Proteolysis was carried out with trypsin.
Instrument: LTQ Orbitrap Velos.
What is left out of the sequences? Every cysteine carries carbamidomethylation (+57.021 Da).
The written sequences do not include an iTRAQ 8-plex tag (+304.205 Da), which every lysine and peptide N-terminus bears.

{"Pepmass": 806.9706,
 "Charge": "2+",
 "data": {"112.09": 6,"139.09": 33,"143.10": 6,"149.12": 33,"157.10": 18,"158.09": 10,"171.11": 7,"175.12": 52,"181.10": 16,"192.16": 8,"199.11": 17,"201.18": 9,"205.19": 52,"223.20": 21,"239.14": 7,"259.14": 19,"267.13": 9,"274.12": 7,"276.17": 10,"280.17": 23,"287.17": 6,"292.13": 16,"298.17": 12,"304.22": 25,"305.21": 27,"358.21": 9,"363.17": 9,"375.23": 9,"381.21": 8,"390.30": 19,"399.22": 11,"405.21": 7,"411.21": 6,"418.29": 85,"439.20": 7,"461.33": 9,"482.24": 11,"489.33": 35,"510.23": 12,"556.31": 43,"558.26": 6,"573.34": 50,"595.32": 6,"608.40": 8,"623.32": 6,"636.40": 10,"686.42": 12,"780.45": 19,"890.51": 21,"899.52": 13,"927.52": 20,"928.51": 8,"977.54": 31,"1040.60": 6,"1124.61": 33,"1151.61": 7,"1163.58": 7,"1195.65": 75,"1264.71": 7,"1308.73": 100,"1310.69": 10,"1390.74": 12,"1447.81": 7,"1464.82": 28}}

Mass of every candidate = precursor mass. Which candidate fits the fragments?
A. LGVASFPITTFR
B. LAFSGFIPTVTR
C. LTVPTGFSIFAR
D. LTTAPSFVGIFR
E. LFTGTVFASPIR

It is B, LAFSGFIPTVTR.

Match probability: 0.99
Explained peaks: Imm-R-NH3 = 112.09 | y1-NH3 = 158.09 | int(PT-CO) = 171.11 | y1 = 175.12 | int(PT-H2O) = 181.10 | int(PT) = 199.11 | y2-NH3 = 259.14 | int(FSG-H2O) = 274.12 | y2 = 276.17 | int(PTV-H2O) = 280.17 | int(FSG) = 292.13 | int(PTV) = 298.17 | y3-NH3 = 358.21 | int(AFSG) = 363.17 | y3 = 375.23 | a1 = 390.30 | int(PTVT) = 399.22 | int(SGFI) = 405.21 | b1 = 418.29 | int(FSGF) = 439.20 | a2 = 461.33 | b2 = 489.33 | y5-NH3 = 556.31 | y5 = 573.34 | a3 = 608.40 | b3 = 636.40 | y6 = 686.42 | b5 = 780.45 | y8 = 890.51 | a6 = 899.52 | b6 = 927.52 | y9 = 977.54 | b7 = 1040.60 | y10 = 1124.61 | y11 = 1195.65